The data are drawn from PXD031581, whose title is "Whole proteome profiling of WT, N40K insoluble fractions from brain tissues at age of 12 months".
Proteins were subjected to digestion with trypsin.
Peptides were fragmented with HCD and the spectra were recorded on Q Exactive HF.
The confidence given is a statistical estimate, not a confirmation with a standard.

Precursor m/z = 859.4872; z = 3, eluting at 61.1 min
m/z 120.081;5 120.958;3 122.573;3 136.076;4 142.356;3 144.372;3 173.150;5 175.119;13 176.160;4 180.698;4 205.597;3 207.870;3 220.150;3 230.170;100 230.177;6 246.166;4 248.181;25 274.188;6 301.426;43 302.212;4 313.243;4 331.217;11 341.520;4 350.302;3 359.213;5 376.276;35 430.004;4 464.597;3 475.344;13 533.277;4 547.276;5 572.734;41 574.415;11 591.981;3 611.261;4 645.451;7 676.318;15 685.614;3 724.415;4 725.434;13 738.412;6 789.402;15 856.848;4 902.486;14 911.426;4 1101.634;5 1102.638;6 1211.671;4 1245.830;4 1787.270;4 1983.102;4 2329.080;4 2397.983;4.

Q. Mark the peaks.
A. whole tag (230.170) | a1 (331.217) | b1 (359.213) | y1 (376.276) | y2 (475.344) | b3 (547.276) | y3 (574.415) | y4 (645.451) | b4 (676.318) | b9++ (738.412) | b5 (789.402) | b6 (902.486) | y8 (1101.634) | y8 isotope (1102.638)

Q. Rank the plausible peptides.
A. [+229.1629]-EGMQ[+0.9840]LISEK[+229.1629]PETEAVVK[+229.1629] [99%]

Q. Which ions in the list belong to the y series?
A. y1, y2, y3, y4 and y8.

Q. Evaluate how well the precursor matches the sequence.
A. Since the calculated m/z is 859.4869, the error works out to +0.4 ppm.